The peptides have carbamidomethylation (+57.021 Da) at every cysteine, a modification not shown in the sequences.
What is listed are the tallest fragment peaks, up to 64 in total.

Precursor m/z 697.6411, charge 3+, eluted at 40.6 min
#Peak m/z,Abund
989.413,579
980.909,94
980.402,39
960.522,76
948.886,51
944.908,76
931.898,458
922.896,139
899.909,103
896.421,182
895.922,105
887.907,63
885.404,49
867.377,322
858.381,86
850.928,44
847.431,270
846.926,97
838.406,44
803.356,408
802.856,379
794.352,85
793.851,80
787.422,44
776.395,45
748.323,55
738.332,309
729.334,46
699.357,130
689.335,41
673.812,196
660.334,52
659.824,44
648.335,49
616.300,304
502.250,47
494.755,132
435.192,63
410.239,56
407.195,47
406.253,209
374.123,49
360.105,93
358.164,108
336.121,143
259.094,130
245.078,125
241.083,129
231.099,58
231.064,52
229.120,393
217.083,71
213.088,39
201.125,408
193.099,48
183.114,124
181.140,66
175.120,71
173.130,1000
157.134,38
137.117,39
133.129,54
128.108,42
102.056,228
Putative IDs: {"LDEEEEDNEGGEWERVR": 0.99}
Modified residues: none | Elemental formula: C85H127N25O37 | Share of listed intensity explained: 58% | Protein's organism: Homo sapiens | Neutral mass: 2089.901 Da | Order not fixed by the main ion series: N8-E9, G10-V16
Fragment annotation: 102.056 -> imm(E); 175.120 -> y1; 201.125 -> a2; 217.083 -> DE-CO internal; 229.120 -> b2; 231.099 -> EE-CO internal; 241.083 -> EE-H2O internal; 245.078 -> DE internal; 259.094 -> EE internal; 358.164 -> b3; 374.123 -> DEE internal; 494.755 -> y8++; 616.300 -> y10++; 673.812 -> y11++; 729.334 -> y12-H2O++; 738.332 -> y12++; 793.851 -> y13-H2O++; 794.352 -> y13-H2O++ iso1; 802.856 -> y13++; 803.356 -> y13++ iso1; 867.377 -> y14++; 922.896 -> y15-H2O++; 931.898 -> y15++; 980.402 -> y16-H2O++; 980.909 -> y16-NH3++; 989.413 -> y16++

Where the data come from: Sample from Homo sapiens. Recorded for this sample: extract: whole proteome; method: triplex SILAC (light/medium/heavy), basic reversed-phase fractionation, Q Exactive; silac mix: light DMSO, medium lenalidomide 1 uM, heavy lenalidomide 10 uM; fraction: A. The digesting enzyme was trypsin. Ion dissociation was performed by HCD.